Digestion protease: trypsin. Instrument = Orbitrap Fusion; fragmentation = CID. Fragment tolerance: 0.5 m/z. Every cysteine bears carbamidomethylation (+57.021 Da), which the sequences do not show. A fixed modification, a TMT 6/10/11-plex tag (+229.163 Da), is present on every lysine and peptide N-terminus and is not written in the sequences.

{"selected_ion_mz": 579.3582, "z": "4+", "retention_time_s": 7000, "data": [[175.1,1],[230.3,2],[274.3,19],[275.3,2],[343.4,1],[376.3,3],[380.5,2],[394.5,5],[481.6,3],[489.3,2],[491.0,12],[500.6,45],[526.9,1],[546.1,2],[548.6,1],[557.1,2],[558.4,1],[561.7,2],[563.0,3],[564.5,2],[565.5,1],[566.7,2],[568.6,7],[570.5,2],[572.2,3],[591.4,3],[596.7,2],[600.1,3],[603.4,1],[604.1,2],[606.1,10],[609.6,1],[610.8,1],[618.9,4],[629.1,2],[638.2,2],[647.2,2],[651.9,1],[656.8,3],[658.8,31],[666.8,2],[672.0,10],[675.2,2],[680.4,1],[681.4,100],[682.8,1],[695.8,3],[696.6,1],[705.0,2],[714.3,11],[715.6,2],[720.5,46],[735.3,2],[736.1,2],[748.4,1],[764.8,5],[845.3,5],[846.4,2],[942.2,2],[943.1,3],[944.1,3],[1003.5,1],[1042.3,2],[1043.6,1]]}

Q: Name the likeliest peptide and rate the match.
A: ISKPDLKPFTPEVR
Confidence: 99%

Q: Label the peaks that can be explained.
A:
mz,ion
274.3,y2
394.5,b3++
491.0,b7+++
500.6,b5++ or y4
557.1,b6++
606.1,b10+++
658.8,y9++
681.4,b12+++
714.3,b13+++
764.8,y11++
943.1,y12++

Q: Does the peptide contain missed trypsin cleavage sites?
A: It has none.

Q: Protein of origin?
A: Microtubule-associated protein 1A (MAP1A, P78559), residues 459 to 472.